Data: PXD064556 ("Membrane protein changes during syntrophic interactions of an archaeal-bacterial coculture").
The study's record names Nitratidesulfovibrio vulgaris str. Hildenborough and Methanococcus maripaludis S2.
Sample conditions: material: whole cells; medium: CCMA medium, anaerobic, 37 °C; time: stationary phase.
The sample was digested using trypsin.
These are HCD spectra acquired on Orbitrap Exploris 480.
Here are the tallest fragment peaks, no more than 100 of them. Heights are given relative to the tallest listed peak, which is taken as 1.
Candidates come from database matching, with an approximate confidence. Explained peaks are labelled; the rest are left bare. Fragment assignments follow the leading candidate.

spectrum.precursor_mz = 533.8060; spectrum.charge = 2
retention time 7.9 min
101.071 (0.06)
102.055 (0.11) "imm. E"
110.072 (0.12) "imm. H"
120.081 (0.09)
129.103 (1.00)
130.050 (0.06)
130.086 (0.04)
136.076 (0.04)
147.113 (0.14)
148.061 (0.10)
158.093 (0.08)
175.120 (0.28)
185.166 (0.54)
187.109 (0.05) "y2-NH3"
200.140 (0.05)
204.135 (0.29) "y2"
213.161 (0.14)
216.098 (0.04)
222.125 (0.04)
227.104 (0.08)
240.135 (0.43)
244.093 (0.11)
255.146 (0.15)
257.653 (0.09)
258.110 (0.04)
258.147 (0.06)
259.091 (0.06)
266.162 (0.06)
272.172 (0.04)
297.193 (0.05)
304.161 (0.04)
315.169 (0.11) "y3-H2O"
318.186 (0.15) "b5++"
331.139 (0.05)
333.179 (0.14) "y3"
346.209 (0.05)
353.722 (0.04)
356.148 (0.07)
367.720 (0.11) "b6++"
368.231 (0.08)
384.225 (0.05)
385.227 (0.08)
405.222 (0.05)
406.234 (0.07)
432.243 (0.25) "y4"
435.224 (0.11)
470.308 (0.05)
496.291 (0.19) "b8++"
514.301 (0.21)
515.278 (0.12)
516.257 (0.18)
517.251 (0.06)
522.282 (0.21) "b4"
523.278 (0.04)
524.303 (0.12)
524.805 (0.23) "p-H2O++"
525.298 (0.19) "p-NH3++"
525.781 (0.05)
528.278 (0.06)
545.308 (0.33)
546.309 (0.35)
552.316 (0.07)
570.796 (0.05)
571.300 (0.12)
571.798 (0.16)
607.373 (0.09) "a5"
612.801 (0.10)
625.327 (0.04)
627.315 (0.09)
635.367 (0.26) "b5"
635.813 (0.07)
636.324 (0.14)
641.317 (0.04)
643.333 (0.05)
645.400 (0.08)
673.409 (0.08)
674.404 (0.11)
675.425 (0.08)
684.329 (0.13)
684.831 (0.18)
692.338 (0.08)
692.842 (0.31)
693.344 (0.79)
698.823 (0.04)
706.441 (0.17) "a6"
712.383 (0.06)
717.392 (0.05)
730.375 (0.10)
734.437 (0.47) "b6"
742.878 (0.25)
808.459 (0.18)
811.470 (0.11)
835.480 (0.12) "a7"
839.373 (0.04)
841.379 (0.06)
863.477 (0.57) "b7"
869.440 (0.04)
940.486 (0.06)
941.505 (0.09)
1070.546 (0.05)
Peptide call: LRDHLVEKG (confidence 99%)
Elemental formula: C46H79N15O14
Calculated monoisotopic mass: 1065.5931 Da
Error: +4.1 ppm
Share of listed intensity explained: 28%
Bond coverage: 5 of 8
From protein: DNA-binding response regulator, LuxR family (DVU_2675, Q728C8)
Position in protein: 219-227
Residues whose order the peaks leave open: L1-H4